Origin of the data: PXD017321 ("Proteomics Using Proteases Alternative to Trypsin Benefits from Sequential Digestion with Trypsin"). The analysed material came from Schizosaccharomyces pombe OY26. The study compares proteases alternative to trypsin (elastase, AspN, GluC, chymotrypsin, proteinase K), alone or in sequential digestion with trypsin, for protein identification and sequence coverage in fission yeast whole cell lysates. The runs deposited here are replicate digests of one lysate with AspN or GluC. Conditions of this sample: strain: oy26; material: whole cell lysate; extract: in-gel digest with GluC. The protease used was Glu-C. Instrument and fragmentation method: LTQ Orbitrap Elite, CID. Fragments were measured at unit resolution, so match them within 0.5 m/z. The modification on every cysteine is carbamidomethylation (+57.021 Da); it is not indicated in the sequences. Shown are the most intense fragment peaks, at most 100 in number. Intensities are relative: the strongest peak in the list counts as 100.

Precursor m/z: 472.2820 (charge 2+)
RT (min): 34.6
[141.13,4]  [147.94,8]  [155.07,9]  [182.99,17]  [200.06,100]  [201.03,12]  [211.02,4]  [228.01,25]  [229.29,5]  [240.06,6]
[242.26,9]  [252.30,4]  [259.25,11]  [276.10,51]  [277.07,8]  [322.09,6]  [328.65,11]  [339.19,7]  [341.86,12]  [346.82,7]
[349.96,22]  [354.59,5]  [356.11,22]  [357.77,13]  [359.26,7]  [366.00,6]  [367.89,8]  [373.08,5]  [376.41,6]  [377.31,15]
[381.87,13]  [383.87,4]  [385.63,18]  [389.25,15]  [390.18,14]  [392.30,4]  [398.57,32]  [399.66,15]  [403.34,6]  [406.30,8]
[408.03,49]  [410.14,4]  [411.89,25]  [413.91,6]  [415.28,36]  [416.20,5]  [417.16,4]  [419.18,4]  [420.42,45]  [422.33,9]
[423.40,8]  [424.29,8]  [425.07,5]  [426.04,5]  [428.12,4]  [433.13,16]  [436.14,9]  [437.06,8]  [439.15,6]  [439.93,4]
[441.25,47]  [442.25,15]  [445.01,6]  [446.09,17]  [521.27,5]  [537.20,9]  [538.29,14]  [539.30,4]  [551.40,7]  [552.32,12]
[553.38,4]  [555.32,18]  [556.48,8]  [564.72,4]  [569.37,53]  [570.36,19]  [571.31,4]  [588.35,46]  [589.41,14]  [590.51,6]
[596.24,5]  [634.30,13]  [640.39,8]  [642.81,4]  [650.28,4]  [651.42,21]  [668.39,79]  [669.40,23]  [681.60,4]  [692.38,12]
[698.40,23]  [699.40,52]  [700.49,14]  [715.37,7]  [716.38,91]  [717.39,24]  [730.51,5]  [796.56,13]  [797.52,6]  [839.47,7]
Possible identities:
1. NIQKAIKE, probability 0.99
Mods: none | Elemental formula: C41H74N12O13 | Calculated monoisotopic mass: 942.5498 Da | Share of listed intensity explained: 48% | Bonds covered: 6 of 7 | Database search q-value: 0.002 | Species: Schizosaccharomyces pombe | Measured neutral mass: 942.549 Da | Residues the ladder does not order: K4-A5
Fragment assignments: 200.06 is a2; 716.38 is y6; 668.39 is b6; 699.40 is y6-17; 276.10 is y2; 588.35 is y5; 415.28 is y7^2+; 228.01 is b2; 717.39 is y6 isotope; 698.40 is y6-18; 669.40 is b6 isotope; 356.11 is b3; 651.42 is b6-17; 555.32 is b5; 389.25 is y3; 589.41 is y5 isotope; 538.29 is b5-17; 700.49 is y6-17 isotope; 796.56 is b7; 537.20 is b5-18; 147.94 is y1; 556.48 is b5 isotope; 640.39 is a6; 339.19 is b3-17; 797.52 is b7 isotope; 539.30 is b5-17 isotope; 650.28 is b6-18; 211.02 is b2-17